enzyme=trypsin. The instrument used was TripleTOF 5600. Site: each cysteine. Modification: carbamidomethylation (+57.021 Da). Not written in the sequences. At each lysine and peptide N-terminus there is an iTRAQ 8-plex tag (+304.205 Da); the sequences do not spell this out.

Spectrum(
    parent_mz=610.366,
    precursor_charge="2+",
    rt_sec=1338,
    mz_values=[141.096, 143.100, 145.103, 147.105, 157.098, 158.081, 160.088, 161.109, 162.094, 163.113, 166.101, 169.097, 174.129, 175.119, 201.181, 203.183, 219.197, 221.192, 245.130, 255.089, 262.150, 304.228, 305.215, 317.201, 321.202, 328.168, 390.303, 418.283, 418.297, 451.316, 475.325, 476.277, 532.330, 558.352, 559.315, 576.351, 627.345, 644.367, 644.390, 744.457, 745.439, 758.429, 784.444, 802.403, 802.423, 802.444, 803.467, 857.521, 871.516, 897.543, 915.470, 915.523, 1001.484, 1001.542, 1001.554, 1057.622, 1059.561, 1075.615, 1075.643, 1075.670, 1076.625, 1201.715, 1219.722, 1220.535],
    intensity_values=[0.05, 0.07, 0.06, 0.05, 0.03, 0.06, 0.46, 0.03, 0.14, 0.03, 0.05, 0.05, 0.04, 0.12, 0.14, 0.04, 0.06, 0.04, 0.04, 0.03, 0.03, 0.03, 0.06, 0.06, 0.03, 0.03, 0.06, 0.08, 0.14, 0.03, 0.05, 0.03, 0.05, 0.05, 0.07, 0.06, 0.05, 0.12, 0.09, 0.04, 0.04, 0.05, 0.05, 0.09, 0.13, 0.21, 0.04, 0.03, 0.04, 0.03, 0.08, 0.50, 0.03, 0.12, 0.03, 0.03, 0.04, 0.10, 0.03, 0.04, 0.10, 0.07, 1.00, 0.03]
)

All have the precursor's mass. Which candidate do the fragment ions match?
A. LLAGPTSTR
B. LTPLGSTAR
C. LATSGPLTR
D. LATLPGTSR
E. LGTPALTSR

Answer: E
Matches among the b and y ions: 3 for A, 3 for B, 3 for C, 4 for D and 8 for E.

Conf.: almost certain
Ion assignments:
ion	m/z
y1	175.119
y2	262.150
y4	476.277
y6	644.367
y8	802.444
b1	418.297
b2	475.325
b5	744.457
y6-NH3	627.345
y8-H2O	784.444
b3-H2O	558.352
a1	390.303
tag ion	305.215